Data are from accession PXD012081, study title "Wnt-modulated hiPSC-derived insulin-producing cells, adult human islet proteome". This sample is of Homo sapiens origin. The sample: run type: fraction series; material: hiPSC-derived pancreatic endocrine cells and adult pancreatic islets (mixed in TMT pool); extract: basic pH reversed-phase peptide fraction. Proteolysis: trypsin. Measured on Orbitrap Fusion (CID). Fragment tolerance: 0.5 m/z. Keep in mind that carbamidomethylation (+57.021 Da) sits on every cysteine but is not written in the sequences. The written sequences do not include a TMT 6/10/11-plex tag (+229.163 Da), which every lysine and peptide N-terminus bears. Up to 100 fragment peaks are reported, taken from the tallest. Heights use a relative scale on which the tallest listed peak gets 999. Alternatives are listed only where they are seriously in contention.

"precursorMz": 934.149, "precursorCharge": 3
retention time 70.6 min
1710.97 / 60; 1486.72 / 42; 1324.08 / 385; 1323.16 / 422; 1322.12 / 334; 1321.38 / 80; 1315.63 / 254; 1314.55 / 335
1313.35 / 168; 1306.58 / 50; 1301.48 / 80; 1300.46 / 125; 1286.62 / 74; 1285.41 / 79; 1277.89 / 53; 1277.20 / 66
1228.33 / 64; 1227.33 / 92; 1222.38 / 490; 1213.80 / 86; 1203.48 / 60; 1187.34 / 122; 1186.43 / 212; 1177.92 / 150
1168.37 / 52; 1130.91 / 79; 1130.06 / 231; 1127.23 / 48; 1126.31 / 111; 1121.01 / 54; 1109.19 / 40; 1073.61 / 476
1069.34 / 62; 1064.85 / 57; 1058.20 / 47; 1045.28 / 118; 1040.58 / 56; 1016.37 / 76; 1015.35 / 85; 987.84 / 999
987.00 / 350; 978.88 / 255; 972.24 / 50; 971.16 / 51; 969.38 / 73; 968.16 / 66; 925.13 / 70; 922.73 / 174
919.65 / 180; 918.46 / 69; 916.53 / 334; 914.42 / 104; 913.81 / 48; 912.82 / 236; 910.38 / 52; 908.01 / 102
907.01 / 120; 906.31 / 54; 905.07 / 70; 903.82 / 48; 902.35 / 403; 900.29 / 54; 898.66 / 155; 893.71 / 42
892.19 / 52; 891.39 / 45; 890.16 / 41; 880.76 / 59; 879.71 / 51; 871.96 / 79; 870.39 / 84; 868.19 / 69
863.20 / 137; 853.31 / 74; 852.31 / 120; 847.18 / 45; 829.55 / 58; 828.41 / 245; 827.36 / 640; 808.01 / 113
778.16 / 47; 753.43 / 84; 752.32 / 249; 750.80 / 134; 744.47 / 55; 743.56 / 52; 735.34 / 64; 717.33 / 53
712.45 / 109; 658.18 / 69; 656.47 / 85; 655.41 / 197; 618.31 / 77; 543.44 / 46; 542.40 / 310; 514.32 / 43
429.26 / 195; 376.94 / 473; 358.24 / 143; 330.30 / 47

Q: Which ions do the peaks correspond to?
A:
* 752.32 = y4
* 1069.34 = y7 +TTD
* 1126.31 = y8 +G
* 1227.33 = y9 +T
* 1314.55 = y10 +S
* 750.80 = y11 2+ +W
* 808.01 = y12 2+ +N
* 871.96 = y13 2+ +Q
* 987.84 = y16 2+ +SGS
* 1045.28 = y17 2+ +D
* 1073.61 = y18 2+ +G
* 1130.06 = y19 2+ +L
* 1222.38 = y21 2+ +AL
* 358.24 = b1 +Q
* 429.26 = b2 +A
* 542.40 = b3 +L
* 655.41 = b4 +L
* 712.45 = b5 +G
* 827.36 = b6 +D
* 914.42 = b7 +S
* 1300.46 = b11
* 1486.72 = b12 +W
* 916.53 = b16 2+
* 1203.48 = b19 2+ +TDK
* 1313.35 = b21 2+ +YG
* 514.32 = a3
* 376.94 = y3-H2O or y4 2+
* 978.88 = y16-NH3 2+ or y16-H2O 2+
* 1186.43 = b10 or y20 2+
* 543.44 = b3 isotope
* 656.47 = b4 isotope
* 753.43 = y4 isotope
* 828.41 = b6 isotope
* 1127.23 = y8 isotope
* 1228.33 = y9 isotope
* 1301.48 = b11 isotope
* 1315.63 = y10 isotope

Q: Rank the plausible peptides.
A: QALLGDSGSQNWSTGTTDKYGR, probability 0.99

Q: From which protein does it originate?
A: Syntaxin-6 (STX6, O43752), residues 121 to 142.